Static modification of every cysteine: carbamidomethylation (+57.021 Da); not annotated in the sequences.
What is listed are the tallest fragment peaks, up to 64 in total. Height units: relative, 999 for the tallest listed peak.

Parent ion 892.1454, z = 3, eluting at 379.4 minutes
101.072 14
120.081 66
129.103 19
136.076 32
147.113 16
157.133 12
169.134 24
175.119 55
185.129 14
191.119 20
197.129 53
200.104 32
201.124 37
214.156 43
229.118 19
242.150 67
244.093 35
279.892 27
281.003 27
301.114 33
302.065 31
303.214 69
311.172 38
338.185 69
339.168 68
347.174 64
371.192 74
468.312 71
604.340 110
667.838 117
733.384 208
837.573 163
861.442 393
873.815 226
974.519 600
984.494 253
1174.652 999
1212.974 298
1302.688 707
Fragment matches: 175.119 (y1), 303.214 (y2), 604.340 (y5), 733.384 (y6), 861.442 (y7), 974.519 (y8), 1174.652 (y10), 1302.688 (y11), 242.150 (b2), 338.185 (b3-H2O), 339.168 (b3-NH3), 101.072 (a1), 214.156 (a2), 157.133 (AI-CO internal), 185.129 (AI internal), 201.124 (SL internal), 244.093 (NE internal), 301.114 (NEG internal), 371.192 (LQE internal), 136.076 (Y immonium)
Sequence: QLNEGYAILQELQSLLQETAEKR (0.90)
Formula: C116H192N32O40
Precursor error: +6.4 ppm
Bonds covered: 9 of 22
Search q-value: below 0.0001
From protein: Poly [ADP-ribose] polymerase (BN1205_018125, A0A125YPM3)
Protein's organism: Toxoplasma gondii
Neutral mass: 2673.414 Da

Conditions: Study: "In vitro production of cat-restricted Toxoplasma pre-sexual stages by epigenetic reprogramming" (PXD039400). The study's record names Homo sapiens and Toxoplasma gondii RH. Infected human fibroblasts were lysed in cell lysis buffer. Proteins were stacked on a NuPAGE gel and digested in-gel with trypsin. NanoLC-MS/MS used a 200 cm µPAC column, a 360-min gradient and a Q Exactive HF. The sample: strain: RH AP2XII-1 mAID / AP2XI-2 mAID; material: infected human foreskin fibroblast cells; genotype: AP2XII-1 and AP2XI-2 conditional double knockdown (auxin-inducible degron); treatment: indole-3-acetic acid (AP2 depletion); time: 48 h; medium: DMEM with 10% fetal bovine serum. Proteins were subjected to digestion with trypsin. What were the spectra measured on? Q Exactive HF.